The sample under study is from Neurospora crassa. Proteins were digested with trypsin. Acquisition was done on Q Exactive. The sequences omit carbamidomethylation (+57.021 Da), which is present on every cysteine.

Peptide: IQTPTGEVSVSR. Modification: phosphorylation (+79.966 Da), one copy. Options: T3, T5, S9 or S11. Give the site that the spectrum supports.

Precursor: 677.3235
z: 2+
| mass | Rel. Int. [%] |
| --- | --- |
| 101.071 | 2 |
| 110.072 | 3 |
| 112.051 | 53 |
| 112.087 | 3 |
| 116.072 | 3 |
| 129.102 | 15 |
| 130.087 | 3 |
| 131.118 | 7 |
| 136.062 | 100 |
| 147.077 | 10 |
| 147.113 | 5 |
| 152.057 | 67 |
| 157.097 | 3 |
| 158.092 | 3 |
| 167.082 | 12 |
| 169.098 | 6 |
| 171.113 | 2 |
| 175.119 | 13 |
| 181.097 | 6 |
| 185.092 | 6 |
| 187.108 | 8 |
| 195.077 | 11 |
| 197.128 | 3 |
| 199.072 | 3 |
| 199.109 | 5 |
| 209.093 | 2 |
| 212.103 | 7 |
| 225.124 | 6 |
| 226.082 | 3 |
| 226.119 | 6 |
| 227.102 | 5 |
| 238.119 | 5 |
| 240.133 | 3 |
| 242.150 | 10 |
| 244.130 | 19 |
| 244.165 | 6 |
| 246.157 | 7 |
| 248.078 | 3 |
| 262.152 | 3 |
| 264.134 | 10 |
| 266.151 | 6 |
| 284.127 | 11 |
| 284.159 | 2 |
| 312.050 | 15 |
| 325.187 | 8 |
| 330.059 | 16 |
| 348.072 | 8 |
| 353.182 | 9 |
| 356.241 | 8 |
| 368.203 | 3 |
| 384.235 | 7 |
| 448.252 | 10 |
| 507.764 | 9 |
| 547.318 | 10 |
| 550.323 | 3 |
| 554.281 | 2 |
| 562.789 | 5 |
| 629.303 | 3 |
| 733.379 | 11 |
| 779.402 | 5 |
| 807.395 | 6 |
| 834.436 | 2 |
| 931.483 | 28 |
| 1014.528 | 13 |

Localization to T3 is in line with y8 at 834.436 and y9 at 931.483; localization to T5 is not. For y5 at 547.318, y7 at 733.379 and y9 at 931.483, T3 gives a match and placement on S9 gives none. A fit to y5 at 547.318, y7 at 733.379 and y9 at 931.483 is obtained with T3 and not with S11. The modified site is T3, giving IQT[+79.9663]PTGEVSVSR.

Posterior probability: 0.99
Fragment annotation: y9 = 931.483, y1 = 175.119, y10-H3PO4 = 1014.528, y7 = 733.379, b2 = 242.150, y5 = 547.318, y4 = 448.252, y10-H3PO4++ = 507.764, b3-H3PO4 = 325.187, b2-NH3 = 225.124, y2 = 262.152, y1-NH3 = 158.092, imm. R-NH3 = 112.087, imm. Q = 101.071, y8 = 834.436